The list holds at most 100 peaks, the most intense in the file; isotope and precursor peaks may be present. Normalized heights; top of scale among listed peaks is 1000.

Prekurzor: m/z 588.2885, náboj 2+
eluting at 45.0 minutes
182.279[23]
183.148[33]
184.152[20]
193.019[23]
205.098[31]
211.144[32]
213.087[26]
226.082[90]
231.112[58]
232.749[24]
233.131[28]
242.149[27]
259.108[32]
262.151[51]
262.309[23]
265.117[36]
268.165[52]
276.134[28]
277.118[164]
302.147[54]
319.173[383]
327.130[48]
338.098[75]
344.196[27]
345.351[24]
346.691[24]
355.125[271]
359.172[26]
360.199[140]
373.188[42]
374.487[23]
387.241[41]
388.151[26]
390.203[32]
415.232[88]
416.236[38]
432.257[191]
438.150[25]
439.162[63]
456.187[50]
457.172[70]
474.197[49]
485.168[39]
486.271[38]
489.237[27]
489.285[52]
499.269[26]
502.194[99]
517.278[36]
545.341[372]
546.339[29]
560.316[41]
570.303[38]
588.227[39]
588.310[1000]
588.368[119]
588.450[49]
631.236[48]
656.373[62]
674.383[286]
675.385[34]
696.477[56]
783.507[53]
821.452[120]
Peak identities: 226.082 -> b2, 259.108 -> internal EF-18, 262.151 -> y2, 277.118 -> internal EF, 302.147 -> y3-17, 319.173 -> y3, 327.130 -> a3, 338.098 -> b3-17, 355.125 -> b3, 390.203 -> internal FEL, 415.232 -> y4-17, 416.236 -> y4-17 13C, 432.257 -> y4, 474.197 -> a4, 485.168 -> b4-17, 502.194 -> b4, 545.341 -> y5, 546.339 -> y5 13C, 631.236 -> b5, 656.373 -> y6-18, 674.383 -> y6, 675.385 -> y6 13C, 821.452 -> y7
Candidate: (-17.03)-QNEFELLGSR (99%)
Monoisotopic mass: 1174.5619 Da
Precursor error: +0.5 ppm
Explained intensity: 50%
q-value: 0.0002
Organism: Chlorobaculum tepidum
Neutral mass: 1174.562 Da
Residues whose order the peaks leave open: Q1-N2, S9-R10

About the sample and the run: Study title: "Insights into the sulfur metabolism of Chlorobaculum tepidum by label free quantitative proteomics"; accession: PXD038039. Species: Chlorobaculum tepidum TLS. Conditions of this sample: material: extracellular sulfur globules; time: 40 hours post incubation. The protein sample was treated with trypsin for digestion. Frag. method: HCD.